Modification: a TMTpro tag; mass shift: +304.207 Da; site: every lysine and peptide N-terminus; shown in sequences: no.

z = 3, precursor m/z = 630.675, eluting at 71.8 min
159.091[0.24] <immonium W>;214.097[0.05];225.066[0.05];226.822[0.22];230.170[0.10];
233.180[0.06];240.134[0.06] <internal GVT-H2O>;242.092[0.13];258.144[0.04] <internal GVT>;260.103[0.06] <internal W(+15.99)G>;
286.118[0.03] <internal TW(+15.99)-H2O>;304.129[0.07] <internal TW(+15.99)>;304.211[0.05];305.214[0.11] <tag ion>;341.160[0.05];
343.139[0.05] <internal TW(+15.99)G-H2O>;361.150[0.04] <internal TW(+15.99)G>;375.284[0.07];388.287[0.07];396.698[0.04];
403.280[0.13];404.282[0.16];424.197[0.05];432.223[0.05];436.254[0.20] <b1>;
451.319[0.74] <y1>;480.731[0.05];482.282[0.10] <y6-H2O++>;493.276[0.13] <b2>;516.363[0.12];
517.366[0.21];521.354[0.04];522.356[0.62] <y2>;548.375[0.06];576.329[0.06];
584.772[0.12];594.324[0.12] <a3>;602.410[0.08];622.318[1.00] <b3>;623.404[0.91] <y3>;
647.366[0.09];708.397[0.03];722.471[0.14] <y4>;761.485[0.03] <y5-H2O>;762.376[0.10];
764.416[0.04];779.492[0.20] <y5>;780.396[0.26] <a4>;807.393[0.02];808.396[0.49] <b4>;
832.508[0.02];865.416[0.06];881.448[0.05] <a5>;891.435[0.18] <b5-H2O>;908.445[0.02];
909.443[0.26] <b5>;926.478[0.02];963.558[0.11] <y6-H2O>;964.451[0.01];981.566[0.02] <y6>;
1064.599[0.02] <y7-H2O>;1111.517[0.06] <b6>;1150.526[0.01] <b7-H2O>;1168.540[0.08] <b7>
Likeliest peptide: MGEWTW(+15.99)GVTAK, high
PTMs: oxidation on W6
Elemental formula: C74[13C]14H134N16[15N]4O23S
From protein: Major outer membrane protein (Bd0427, Q6MQN4)
Residues: 125-135
Measured neutral mass: 1889.003 Da

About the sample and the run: Peptides were produced with trypsin as the protease. Spectra were acquired on Orbitrap Fusion Lumos.